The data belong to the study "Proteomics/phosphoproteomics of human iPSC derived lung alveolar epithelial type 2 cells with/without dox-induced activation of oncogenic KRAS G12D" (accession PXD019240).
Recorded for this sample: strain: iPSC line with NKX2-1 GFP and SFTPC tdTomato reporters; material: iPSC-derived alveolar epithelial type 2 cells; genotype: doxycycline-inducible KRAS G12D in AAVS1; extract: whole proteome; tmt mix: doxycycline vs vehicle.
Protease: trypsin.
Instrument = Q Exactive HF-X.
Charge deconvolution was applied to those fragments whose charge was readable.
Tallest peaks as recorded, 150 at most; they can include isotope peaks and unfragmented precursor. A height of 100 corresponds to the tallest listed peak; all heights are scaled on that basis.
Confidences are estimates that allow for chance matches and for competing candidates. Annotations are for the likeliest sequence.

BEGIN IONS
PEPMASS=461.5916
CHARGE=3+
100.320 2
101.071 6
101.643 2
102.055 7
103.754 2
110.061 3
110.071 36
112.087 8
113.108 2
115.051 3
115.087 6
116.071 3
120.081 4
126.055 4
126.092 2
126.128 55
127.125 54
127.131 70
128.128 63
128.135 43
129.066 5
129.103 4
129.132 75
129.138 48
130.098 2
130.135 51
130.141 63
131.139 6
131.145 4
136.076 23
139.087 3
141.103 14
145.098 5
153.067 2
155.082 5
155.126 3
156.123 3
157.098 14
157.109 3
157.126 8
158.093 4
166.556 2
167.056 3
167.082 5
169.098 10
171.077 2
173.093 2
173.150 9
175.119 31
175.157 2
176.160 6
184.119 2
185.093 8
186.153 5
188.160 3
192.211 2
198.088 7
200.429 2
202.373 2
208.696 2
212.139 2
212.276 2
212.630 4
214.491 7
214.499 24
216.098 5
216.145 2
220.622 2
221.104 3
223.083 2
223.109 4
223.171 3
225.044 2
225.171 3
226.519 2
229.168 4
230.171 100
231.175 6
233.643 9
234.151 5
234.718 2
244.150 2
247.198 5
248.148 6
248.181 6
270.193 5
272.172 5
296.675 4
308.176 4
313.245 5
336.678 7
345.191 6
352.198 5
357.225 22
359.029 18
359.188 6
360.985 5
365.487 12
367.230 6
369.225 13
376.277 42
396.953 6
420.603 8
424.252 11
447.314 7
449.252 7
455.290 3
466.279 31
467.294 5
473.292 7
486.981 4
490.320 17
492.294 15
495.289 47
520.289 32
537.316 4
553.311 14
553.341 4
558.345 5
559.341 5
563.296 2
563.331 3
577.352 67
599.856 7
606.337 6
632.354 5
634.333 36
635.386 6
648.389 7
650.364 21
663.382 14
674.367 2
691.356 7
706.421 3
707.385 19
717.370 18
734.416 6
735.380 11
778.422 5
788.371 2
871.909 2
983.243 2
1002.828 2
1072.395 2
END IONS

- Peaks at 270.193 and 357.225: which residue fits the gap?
  Observed 87.032, residue mass 87.032, matched to serine (S).

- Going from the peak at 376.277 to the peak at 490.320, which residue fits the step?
  The separation is 114.043, consistent with asparagine (N) at residue mass 114.043.

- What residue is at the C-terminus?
  K, that is, lysine.

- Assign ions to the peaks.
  [(112.087, "imm(R-NH3)"), (126.128, "reporter ion"), (127.125, "reporter ion"), (127.131, "reporter ion"), (128.128, "reporter ion"), (128.135, "reporter ion"), (129.132, "reporter ion"), (129.138, "reporter ion"), (130.135, "reporter ion"), (130.141, "reporter ion"), (131.139, "reporter ion"), (131.145, "reporter ion"), (136.076, "imm(Y)"), (230.171, "whole tag"), (231.175, "whole tag M+1"), (270.193, "b(2)"), (357.225, "b(3)"), (359.188, "b(6)-H2O++"), (376.277, "y(1)"), (473.292, "y(2)-NH3"), (490.320, "y(2)"), (492.294, "a(4)"), (520.289, "b(4)"), (559.341, "y(3)-H2O"), (577.352, "y(3)"), (606.337, "a(5)"), (634.333, "b(5)"), (648.389, "y(4)"), (707.385, "a(6)"), (717.370, "b(6)-H2O"), (735.380, "b(6)")]

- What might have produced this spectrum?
  RLSYNTASNK(+229.16)
Posterior probability: 0.99

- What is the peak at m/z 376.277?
  The peak at m/z 376.277 is y(1): the last residue (K), charge 1+.

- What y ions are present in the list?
  y1, y2, y3 and y4.

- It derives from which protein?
  Large ribosomal subunit protein eL34 (RPL34, P49207), residues 10 to 19.